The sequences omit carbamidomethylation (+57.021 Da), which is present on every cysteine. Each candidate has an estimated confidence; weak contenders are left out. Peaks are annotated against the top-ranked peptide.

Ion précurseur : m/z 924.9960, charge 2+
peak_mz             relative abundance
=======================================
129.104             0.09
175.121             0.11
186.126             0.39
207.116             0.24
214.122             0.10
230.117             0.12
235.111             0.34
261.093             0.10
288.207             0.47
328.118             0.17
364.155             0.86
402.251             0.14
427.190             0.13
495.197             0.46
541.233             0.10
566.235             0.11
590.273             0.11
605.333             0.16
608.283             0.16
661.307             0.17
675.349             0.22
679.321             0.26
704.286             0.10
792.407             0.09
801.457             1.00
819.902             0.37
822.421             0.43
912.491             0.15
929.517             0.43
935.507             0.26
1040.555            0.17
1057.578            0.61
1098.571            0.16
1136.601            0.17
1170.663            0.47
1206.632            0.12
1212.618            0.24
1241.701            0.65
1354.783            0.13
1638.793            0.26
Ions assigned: 175.121 is y1 | 288.207 is y2 | 605.333 is y5 | 801.457 is y7 | 929.517 is y8 | 1057.578 is y9 | 1170.663 is y10 | 1241.701 is y11 | 1354.783 is y12 | 235.111 is b2 | 364.155 is b3 | 495.197 is b4 | 608.283 is b5 | 679.321 is b6 | 792.407 is b7 | 912.491 is y8-NH3 | 1040.555 is y9-NH3 | 590.273 is b5-H2O | 661.307 is b6-H2O | 207.116 is a2 | 261.093 is internal EM
Likeliest peptide: SFEMIALQQPVTTDLR
Confidence in the match: very strong
Chemical formula: C81H133N21O26S | Calculated monoisotopic mass: 1847.9451 Da | Explained intensity: 66% | Cleavages seen: 11 of 15 | Order not shown by the fragments: S1-F2, P10-V11, T12-D14

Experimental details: Sample conditions: material: bacterial cells; medium: meat simulation medium; time: exponential growth phase. Enzyme used for proteolysis: trypsin. Mass spectrometer: Q Exactive HF-X. Fragmentation method: HCD.